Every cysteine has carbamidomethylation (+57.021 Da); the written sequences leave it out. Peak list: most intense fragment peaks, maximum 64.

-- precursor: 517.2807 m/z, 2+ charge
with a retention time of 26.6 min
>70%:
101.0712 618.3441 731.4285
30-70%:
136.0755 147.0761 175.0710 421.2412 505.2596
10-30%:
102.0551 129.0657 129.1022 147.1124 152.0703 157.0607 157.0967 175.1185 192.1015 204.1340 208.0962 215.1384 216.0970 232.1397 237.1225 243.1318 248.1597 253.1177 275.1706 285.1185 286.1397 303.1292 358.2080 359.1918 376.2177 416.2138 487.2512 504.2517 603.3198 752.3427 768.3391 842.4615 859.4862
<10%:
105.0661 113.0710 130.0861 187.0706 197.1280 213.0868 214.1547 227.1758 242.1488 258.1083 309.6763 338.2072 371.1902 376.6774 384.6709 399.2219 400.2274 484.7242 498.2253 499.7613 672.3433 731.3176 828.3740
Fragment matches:
147.11,y1
248.16,y2
376.22,y3
505.26,y4
618.34,y5
309.68,y5^2
731.43,y6
859.49,y7
175.07,b2
303.13,b3
416.21,b4
129.10,y1-18
130.09,y1-17
358.21,y3-18
359.19,y3-17
487.25,y4-18
842.46,y7-17
421.24,y7-18^2
157.06,b2-18
285.12,b3-18
147.08,a2
214.15,QL-28 internal
215.14,LE-28 internal
216.10,SQ internal
227.18,LL internal
242.15,QL internal
243.13,LE internal
258.11,EQ internal
371.19,LEQ internal
101.07,immonium Q
102.06,immonium E
First choice: SSQLLEQTK
Reliability: 99%
Mods: none | Intensity explained: 67% | Bonds covered: 7 of 8 | Measured neutral mass: 1032.547 Da

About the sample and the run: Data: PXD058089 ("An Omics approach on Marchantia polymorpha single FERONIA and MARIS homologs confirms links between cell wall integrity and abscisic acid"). The sample is from Marchantia polymorpha. The sample: run type: fraction series; material: thallus with rhizoids; pooled conditions: Tak-1, Tak-2, Mpfer-1, Mpmri-1; extract: strong cation exchange fractionation; fraction: SCX fraction 5. The digest was prepared with trypsin. These are HCD spectra acquired on Q Exactive Plus.